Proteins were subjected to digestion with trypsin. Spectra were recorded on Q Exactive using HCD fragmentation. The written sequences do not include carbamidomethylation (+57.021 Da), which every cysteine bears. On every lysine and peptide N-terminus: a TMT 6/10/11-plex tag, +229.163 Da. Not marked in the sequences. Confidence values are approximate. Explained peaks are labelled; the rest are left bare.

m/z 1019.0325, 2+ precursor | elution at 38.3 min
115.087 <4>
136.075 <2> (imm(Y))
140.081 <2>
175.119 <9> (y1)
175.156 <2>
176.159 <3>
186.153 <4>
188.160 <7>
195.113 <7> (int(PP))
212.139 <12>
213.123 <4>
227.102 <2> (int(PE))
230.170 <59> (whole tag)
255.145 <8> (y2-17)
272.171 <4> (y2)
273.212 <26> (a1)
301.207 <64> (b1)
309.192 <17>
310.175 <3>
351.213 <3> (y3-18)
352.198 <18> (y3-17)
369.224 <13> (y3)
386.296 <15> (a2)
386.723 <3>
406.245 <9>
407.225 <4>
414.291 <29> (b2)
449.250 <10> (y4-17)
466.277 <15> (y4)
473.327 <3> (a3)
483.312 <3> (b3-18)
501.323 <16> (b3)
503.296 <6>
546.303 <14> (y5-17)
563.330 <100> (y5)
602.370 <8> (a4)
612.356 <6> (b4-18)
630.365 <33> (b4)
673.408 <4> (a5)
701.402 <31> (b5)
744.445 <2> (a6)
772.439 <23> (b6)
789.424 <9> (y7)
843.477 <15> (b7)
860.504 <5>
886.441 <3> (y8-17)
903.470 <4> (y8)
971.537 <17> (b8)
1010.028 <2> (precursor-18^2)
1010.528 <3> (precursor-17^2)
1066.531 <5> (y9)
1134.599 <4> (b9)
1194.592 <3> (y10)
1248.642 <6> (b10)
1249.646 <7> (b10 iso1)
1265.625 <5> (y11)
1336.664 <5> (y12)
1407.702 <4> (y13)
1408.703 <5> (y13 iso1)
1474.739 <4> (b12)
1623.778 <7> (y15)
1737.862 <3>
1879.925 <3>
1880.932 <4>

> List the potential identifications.
AISEAAAQYNPEPPPPR
ID confidence: 99%
Competing matches: none in contention